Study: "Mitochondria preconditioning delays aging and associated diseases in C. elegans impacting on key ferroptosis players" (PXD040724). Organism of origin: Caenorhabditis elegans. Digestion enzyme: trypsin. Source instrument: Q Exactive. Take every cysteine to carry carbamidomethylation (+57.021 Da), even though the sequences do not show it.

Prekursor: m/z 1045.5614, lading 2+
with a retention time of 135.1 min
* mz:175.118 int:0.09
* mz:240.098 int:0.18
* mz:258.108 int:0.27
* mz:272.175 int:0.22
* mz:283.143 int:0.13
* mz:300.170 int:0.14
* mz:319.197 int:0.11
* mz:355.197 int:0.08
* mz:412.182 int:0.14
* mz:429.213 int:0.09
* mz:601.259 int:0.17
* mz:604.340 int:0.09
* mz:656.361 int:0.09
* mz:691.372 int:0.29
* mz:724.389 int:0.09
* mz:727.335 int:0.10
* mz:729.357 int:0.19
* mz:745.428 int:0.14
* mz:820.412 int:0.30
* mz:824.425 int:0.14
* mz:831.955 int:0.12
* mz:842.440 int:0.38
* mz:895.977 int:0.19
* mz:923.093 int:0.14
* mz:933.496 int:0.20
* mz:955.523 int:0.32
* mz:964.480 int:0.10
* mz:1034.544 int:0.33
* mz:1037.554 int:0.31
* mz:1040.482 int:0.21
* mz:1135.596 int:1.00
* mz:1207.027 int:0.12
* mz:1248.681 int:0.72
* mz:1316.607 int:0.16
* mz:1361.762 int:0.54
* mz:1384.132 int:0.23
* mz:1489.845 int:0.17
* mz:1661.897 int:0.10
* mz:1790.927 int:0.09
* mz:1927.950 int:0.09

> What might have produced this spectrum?
WLEGDKLITTLESGSVVSR
Estimated probability: 99%

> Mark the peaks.
  175.118 y1
  272.175 a2
  300.170 b2
  429.213 b3
  601.259 b5
  604.340 y6
  691.372 y7
  729.357 b6
  745.428 y14 2+
  820.412 y8
  824.425 b7-H2O
  842.440 b7
  895.977 y17 2+
  933.496 y9
  955.523 b8
  1034.544 y10
  1135.596 y11
  1248.681 y12
  1361.762 y13
  1489.845 y14
  1661.897 y16
  1790.927 y17

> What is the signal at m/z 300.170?
That peak, m/z 300.170, is b2: the first 2 residues (WL), charge 1+.

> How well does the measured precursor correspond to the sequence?
Since the calculated m/z is 1045.5600, the error works out to +1.3 ppm.